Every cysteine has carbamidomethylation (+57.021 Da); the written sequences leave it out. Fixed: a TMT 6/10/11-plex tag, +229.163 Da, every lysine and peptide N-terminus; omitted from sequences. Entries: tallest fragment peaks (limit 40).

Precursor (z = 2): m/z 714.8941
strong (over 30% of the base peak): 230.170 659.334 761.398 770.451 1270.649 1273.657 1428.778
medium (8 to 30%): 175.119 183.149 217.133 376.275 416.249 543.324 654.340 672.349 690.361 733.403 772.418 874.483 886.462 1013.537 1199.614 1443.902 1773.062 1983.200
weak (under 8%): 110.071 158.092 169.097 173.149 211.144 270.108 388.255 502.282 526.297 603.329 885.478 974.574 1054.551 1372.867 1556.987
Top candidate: WQDINPALSR
Confidence in the match: 99%
Elemental formula: C61[13C]4H102N17[15N]O18
Theoretical neutral mass: 1427.7724 Da
Backbone bonds with an ion: 7 of 9
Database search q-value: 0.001
From protein: Dual oxidase 1 (DUOX1, Q9NRD9)
Location: 450-459
Neutral mass: 1427.774 Da
Marked peaks: 158.092 = y1-NH3, 175.119 = y1, 230.170 = cleaved tag, 388.255 = a1, 416.249 = b1, 526.297 = b2-H2O, 543.324 = y5, 659.334 = b3, 770.451 = y7, 772.418 = b4, 885.478 = y8, 886.462 = b5, 1013.537 = y9, 1054.551 = b7, 1428.778 = precursor

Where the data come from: Biological source: Homo sapiens. Sample conditions: material: esophageal biopsy; multiplexed: Barrett's esophagus, paired adjacent normal and non-Barrett's control biopsies. The digest was prepared with trypsin. Instrument for these spectra: Q Exactive HF-X. Where isotope peaks gave a fragment's charge, it was converted to its singly charged m/z.